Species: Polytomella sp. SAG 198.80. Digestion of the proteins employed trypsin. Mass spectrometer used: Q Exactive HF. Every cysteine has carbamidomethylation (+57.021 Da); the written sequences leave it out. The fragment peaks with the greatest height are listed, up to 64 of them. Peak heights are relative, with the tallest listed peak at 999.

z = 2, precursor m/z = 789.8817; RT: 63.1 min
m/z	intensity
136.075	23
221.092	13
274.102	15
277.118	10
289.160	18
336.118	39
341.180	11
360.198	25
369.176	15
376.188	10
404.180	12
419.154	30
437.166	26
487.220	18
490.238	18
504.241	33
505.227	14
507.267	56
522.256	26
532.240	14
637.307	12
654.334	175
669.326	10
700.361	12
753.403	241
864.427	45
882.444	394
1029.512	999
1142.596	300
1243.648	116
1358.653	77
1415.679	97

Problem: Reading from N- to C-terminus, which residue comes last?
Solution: Arginine (R).

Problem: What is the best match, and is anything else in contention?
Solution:
- YGDTLFEVFFAGGR [99%]

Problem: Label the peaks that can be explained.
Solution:
m/z 289.160: y3
m/z 360.198: y4
m/z 507.267: y5
m/z 654.334: y6
m/z 753.403: y7
m/z 882.444: y8
m/z 1029.512: y9
m/z 1142.596: y10
m/z 1243.648: y11
m/z 1415.679: y13
m/z 221.092: b2
m/z 336.118: b3
m/z 437.166: b4
m/z 490.238: y5-NH3
m/z 637.307: y6-NH3
m/z 864.427: y8-H2O
m/z 419.154: b4-H2O
m/z 532.240: b5-H2O
m/z 274.102: internal-GDT
m/z 277.118: internal-FE
m/z 376.188: internal-FEV
m/z 136.075: immonium Y

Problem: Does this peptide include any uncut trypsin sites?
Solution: Zero.

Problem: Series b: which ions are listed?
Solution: b2, b3 and b4.

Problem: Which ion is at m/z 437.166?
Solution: Peak at m/z 437.166, assigned b4: the first 4 residues (YGDT), charge 1+.

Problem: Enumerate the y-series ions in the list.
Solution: y3, y4, y5, y6, y7, y8, y9, y10, y11 and y13.